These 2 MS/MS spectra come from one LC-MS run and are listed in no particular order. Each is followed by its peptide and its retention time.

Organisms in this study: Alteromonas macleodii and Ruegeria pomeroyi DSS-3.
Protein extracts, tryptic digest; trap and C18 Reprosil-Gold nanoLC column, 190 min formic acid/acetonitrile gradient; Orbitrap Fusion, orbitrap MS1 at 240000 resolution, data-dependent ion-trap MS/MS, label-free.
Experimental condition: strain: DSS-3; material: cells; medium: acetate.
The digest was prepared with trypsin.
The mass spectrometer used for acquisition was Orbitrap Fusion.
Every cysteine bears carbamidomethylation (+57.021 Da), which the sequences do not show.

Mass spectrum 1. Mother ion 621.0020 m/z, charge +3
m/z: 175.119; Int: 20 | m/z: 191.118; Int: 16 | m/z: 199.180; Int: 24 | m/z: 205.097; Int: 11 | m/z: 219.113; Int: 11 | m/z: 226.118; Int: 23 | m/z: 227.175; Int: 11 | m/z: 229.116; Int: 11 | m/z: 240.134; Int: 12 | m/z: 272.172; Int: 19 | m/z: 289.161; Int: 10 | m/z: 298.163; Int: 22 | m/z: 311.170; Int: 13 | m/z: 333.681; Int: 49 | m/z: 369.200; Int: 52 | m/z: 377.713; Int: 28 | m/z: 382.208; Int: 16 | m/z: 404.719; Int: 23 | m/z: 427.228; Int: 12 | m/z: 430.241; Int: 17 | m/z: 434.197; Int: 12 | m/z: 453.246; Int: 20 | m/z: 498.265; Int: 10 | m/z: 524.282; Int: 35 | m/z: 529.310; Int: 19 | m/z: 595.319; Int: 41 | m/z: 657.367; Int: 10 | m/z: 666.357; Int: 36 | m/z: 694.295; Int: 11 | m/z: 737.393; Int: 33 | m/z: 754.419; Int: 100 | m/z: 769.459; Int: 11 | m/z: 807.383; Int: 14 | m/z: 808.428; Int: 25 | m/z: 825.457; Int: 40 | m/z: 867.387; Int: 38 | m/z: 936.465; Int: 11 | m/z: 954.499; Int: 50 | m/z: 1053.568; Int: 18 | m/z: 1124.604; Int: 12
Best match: PAAAAAAAAAAVEAPQVSAPR - 0.99
Ions assigned:
y1: 175.119
y2: 272.172
y4: 430.241
y5: 529.310
y6: 657.367
y7: 754.419
y7^2: 377.713
y8: 825.457
y9: 954.499
y10: 1053.568
y11: 1124.604
b3: 240.134
b4: 311.170
b5: 382.208
b6: 453.246
b7: 524.282
b8: 595.319
b9: 666.357
b10: 737.393
b11: 808.428
y7-NH3^2: 369.200
y8-NH3^2: 404.719
int PQ: 226.118
int VE: 229.116
Recorded at 81.3 min

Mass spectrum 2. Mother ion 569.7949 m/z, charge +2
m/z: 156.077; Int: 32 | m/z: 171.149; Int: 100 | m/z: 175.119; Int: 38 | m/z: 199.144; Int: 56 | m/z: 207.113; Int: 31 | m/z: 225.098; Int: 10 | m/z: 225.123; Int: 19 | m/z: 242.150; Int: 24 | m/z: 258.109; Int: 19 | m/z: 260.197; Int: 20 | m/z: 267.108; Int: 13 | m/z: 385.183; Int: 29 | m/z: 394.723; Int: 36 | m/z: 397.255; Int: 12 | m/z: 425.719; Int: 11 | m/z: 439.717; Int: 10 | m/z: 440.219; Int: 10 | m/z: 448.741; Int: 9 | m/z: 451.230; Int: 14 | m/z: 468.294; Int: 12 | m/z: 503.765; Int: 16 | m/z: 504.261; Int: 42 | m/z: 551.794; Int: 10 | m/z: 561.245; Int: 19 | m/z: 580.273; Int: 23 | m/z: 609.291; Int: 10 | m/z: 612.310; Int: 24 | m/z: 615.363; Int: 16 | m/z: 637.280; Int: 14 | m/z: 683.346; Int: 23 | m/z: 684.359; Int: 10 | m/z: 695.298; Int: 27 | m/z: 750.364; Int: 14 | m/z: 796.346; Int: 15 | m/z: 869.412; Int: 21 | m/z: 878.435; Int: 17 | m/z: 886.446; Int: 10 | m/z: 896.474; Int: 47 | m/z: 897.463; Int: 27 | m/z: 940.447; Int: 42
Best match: VVAGEAGGITQH - 0.99
Ions assigned:
y1: 156.077
y3: 385.183
y6: 612.310
y7: 683.346
y9: 869.412
y10: 940.447
b2: 199.144
y2-NH3: 267.108
a2: 171.149
int AGE: 258.109
Recorded at 44.8 min